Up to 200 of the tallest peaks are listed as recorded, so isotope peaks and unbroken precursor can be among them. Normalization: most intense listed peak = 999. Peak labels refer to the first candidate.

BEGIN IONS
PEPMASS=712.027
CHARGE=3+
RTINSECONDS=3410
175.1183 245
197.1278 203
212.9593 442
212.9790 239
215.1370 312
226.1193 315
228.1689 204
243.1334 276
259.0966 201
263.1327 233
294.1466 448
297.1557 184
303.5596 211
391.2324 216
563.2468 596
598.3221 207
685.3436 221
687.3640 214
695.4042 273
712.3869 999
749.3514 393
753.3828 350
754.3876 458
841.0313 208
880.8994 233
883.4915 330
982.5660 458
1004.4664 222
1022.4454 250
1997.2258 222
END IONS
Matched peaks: b2 (228.1689), y2 (294.1466), internal PQA (297.1557), b3 (391.2324), y5 (563.2468), y7-CH4SO (685.3436), y7 (749.3514), b8 (883.4915), b9 (982.5660)
Proposed peptide: VKYPQAPVVMGNTSVGPDM[+15.9949]K
Estimated confidence: 90%
Modified residues: oxidation on M19
Monoisotopic mass: 2133.0598 Da
Backbone bonds with an ion: 7 of 19
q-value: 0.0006
Neutral mass: 2133.059 Da
Order not shown by the fragments: V1-K2, P4-V8, M10-T13, S14-V15, G16-D18, M19-K20

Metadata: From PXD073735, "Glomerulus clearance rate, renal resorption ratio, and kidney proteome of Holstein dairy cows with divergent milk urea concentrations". The biological material was derived from Bos taurus. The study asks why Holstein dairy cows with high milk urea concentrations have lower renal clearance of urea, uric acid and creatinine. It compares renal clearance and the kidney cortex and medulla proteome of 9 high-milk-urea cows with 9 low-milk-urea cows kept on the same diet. Sample details: strain: German Holstein; material: kidney cortex and medulla; medium: total mixed ration, 15% crude protein. Protein digestion was performed with trypsin. MS used: Q Exactive HF.